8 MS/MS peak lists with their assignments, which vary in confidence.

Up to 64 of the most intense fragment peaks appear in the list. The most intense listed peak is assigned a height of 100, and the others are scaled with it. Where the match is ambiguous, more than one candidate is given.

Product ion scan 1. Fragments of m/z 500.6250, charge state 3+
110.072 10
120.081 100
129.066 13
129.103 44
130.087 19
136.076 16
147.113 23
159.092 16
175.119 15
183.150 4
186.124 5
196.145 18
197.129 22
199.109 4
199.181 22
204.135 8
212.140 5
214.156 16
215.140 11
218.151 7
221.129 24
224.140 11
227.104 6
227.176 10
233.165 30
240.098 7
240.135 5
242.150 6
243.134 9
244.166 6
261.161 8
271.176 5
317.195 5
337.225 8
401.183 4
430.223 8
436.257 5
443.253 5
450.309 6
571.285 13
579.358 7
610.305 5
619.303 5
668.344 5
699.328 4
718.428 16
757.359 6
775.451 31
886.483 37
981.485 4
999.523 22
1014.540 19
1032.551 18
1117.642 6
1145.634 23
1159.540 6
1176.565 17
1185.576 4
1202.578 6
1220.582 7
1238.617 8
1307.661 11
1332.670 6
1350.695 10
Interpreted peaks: 147.113 -> y1 +K, 218.151 -> y2 +A, 436.257 -> y4 +AF, 718.428 -> y6 +PK(+57.02), 775.451 -> y7 +G, 1032.551 -> y9 +EQ, 1145.634 -> y10 +L, 242.150 -> b2 +QI, 129.103 -> y1-H2O, 130.087 -> y1-NH3, 886.483 -> y8-NH3, 1014.540 -> y9-H2O, 224.140 -> b2-H2O, 337.225 -> b3-H2O, 450.309 -> b4-H2O, 579.358 -> b5-H2O, 1117.642 -> b10-H2O, 214.156 -> a2, 199.181 -> int. II-CO, 215.140 -> int. LE-CO, 227.176 -> int. II, 243.134 -> int. LE, 120.081 -> immonium F
Candidate sequences: {"QIILEQGPK(+57.02)AFAK": 0.75}

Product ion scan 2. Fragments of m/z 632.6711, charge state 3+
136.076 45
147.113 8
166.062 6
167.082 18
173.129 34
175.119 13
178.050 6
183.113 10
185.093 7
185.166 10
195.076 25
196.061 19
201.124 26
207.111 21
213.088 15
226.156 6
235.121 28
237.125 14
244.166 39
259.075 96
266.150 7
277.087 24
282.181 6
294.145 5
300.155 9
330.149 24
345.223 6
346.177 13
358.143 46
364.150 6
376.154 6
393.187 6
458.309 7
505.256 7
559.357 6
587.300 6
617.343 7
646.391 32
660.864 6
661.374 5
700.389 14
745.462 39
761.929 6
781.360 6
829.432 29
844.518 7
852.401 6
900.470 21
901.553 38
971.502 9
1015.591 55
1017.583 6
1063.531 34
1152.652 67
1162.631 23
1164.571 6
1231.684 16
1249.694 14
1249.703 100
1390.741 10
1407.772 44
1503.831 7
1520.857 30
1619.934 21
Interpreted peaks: 175.119 -> y1 +R, 345.223 -> y3 +AV, 458.309 -> y4 +L, 559.357 -> y5 +T, 646.391 -> y6 +S, 745.462 -> y7 +V, 901.553 -> y9 +GV, 1015.591 -> y10 +N, 1152.652 -> y11 +H, 1249.703 -> y12 +P, 1407.772 -> y14 +SA, 1520.857 -> y15 +I, 1619.934 -> y16 +V, 277.087 -> b2 +EM(+15.99), 376.154 -> b3 +V, 1231.684 -> y12-H2O, 1390.741 -> y14-NH3, 1503.831 -> y15-NH3, 213.088 -> b2-CH4SO, 259.075 -> b2-H2O, 358.143 -> b3-H2O, 173.129 -> int. IS-CO, 183.113 -> int. IS-H2O, 201.124 -> int. IS, 235.121 -> int. PH, 393.187 -> int. SAPH, 505.256 -> int. PHNGV
Candidate sequences: {"EM(+15.99)VISAPHNGVVSTLAVR": 0.99}

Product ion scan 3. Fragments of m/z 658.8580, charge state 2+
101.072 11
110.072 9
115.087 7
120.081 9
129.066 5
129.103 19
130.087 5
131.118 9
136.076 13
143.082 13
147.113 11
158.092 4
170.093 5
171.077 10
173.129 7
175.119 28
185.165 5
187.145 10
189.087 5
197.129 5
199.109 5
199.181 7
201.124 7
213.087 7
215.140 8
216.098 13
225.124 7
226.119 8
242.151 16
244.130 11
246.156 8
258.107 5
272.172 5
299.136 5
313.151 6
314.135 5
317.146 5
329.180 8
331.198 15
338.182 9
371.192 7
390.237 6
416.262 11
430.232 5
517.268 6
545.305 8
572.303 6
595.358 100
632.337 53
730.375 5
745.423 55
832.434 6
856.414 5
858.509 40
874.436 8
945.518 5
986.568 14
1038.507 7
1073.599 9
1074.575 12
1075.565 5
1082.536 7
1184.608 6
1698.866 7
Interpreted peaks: 147.113 -> y1 +K, 390.237 -> y4 +ATA, 832.434 -> y8, 945.518 -> y9 +L, 1074.575 -> y10 +E, 242.151 -> b2 +IQ, 371.192 -> b3 +E, 129.103 -> y1-H2O, 130.087 -> y1-NH3, 201.124 -> y2-NH3, 1184.608 -> y11-H2O, 225.124 -> b2-NH3, 101.072 -> immonium Q
Candidate sequences: {"IQELEVDVATAK via the M+1 peak": 0.85}

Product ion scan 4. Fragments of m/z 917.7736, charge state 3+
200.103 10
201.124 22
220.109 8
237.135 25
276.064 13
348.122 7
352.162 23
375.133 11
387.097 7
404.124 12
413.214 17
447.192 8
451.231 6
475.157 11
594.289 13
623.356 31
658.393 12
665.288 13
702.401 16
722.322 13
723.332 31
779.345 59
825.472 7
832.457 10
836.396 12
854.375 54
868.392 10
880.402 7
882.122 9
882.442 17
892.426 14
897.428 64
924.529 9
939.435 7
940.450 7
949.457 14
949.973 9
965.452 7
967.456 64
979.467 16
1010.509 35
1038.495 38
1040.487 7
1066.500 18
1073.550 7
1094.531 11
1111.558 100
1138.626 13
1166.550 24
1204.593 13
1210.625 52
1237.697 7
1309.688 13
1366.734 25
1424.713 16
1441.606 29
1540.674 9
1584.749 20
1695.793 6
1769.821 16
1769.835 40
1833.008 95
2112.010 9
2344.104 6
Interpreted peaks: 413.214 -> y3 +HEK, 623.356 -> y5 +PL, 897.428 -> y7 +NC(+57.02), 1010.509 -> y8 +I, 1111.558 -> y9 +T, 1210.625 -> y10 +V, 1309.688 -> y11 +V, 1424.713 -> y12 +D, 1584.749 -> y13 +C(+57.02), 892.426 -> y15++ +AQ, 237.135 -> b2 +VH, 352.162 -> b3 +D, 594.289 -> b5 +LE, 723.332 -> b6 +E, 854.375 -> b7 +M, 967.456 -> b8 +L, 1038.495 -> b9 +A, 1166.550 -> b10 +Q, 1441.606 -> b12 +C(+57.02)D, 1540.674 -> b13 +V, 880.402 -> y7-NH3, 1094.531 -> y9-NH3, 1695.793 -> y14-NH3, 940.450 -> y16-NH3++, 200.103 -> int. AQ, 201.124 -> int. VT, 276.064 -> int. C(+57.02)D, 375.133 -> int. C(+57.02)DV, 404.124 -> int. QC(+57.02)D, 475.157 -> int. AQC(+57.02)D
Candidate sequences: {"VHDLEEMLAQC(+57.02)DVVTINC(+57.02)PLHEK via the M+1 peak": 0.99}

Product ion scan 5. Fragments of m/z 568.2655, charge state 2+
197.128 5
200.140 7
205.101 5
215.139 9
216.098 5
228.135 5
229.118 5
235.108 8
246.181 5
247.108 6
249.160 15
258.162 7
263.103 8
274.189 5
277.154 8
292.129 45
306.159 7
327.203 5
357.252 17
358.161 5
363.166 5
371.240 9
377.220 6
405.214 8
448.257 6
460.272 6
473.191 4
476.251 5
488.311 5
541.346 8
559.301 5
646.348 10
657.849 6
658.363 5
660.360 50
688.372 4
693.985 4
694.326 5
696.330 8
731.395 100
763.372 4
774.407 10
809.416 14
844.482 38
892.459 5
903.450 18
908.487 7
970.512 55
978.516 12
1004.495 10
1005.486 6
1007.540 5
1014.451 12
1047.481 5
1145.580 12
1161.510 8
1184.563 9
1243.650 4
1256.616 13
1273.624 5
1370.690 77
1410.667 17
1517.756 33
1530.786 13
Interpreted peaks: 274.189 -> y2 +VR, 460.272 -> y3 +W, 646.348 -> y4 +W, 774.407 -> y5 +Q, 903.450 -> y6 +E, 1004.495 -> y7 +T, 205.101 -> a2
Candidate sequences: {"MTEQWWVR": 0.90}

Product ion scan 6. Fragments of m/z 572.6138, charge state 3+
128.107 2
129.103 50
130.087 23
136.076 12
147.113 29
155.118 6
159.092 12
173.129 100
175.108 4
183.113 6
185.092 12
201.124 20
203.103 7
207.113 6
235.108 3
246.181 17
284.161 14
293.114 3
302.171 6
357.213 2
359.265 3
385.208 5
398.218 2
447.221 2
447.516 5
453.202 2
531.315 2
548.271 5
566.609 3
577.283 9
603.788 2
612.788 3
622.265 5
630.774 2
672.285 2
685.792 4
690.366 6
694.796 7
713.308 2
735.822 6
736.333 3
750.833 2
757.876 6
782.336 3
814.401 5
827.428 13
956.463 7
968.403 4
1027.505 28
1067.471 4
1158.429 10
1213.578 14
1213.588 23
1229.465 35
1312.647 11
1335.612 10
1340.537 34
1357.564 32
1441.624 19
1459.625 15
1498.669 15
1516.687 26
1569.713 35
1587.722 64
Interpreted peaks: 147.113 -> y1 +K, 246.181 -> y2 +V, 359.265 -> y3 +I, 531.315 -> y5 +GD, 548.271 -> y10++, 612.788 -> y11++ +E, 1516.687 -> y13 +YE, 1587.722 -> y14 +A, 1357.564 -> b12, 735.822 -> b13++ +I, 1569.713 -> b14 +V, 129.103 -> y1-H2O, 130.087 -> y1-NH3, 447.221 -> y8-NH3++, 603.788 -> y11-H2O++, 1335.612 -> y12-H2O, 1498.669 -> y13-H2O, 183.113 -> b2-NH3, 1340.537 -> b12-NH3, 566.609 -> precursor-H2O+++, 385.208 -> int. GDIV, 136.076 -> immonium Y
Candidate sequences: {"KAYEEANDLLGDIVK, carrying a potassium ion in place of a proton (+37.956 Da) at an undetermined site": 0.90}

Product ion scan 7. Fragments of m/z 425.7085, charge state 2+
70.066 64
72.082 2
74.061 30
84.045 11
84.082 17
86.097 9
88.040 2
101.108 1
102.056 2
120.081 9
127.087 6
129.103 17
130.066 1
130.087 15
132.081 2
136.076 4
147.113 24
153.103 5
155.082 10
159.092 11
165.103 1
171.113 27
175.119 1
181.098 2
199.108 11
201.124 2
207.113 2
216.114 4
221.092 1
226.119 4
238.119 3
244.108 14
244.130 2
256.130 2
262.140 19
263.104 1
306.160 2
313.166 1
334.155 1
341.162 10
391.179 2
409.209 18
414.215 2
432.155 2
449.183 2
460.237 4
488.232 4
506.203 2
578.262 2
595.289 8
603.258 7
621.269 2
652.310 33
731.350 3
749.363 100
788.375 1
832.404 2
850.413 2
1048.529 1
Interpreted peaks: 147.113 -> y1 +K, 262.140 -> y2 +D, 409.209 -> y3 +F, 595.289 -> y4 +W, 652.310 -> y5 +G, 749.363 -> y6 +P, 199.108 -> b2 +TP, 256.130 -> b3 +G, 129.103 -> y1-H2O, 130.087 -> y1-NH3, 244.130 -> y2-H2O, 578.262 -> y4-NH3, 731.350 -> y6-H2O, 181.098 -> b2-H2O, 238.119 -> b3-H2O, 74.061 -> a1, 171.113 -> a2, 850.413 -> precursor, 127.087 -> int. PG-CO, 155.082 -> int. PG, 216.114 -> int. GW-CO, 244.108 -> int. GW, 263.104 -> int. FD, 306.160 -> int. WF-CO, 334.155 -> int. WF, 341.162 -> int. PGW, 391.179 -> int. GWF, 449.183 -> int. WFD, 488.232 -> int. PGWF, 506.203 -> int. GWFD, 603.258 -> int. PGWFD, 70.066 -> immonium P, 84.082 -> immonium K-NH3, 88.040 -> immonium D, 101.108 -> immonium K, 120.081 -> immonium F, 159.092 -> immonium W
Candidate sequences: {"TPGWFDK": 0.99}

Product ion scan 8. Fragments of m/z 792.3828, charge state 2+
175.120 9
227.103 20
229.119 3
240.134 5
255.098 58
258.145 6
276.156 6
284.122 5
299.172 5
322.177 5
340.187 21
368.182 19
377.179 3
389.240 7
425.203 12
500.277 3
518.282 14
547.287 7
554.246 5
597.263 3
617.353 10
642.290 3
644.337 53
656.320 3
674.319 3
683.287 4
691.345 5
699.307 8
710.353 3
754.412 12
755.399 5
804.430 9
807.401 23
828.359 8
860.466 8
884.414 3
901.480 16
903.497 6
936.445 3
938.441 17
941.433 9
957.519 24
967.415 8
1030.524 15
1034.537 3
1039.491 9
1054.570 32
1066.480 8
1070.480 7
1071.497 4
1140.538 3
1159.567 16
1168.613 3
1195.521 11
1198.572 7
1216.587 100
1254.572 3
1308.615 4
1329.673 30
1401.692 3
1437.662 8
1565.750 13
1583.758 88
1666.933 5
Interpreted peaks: 276.156 -> y2 +EK, 389.240 -> y3 +I, 518.282 -> y4 +E, 1066.480 -> b8, 1195.521 -> b9 +E, 1308.615 -> b10 +I, 1437.662 -> b11 +E, 258.145 -> y2-H2O, 500.277 -> y4-H2O, 1583.758 -> precursor
Candidate sequences: {"HERDRN(+0.98)AWEIEK": 0.45}

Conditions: Source organism: Sordaria macrospora. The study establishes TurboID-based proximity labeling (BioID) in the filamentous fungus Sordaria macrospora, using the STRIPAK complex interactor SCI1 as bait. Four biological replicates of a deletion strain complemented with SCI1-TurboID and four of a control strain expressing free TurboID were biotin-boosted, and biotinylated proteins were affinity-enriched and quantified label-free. The sample was digested using trypsin. The instrument was Q Exactive HF. These are deconvoluted peaks, so an ion of higher charge, the precursor included, can appear at its 1+ m/z.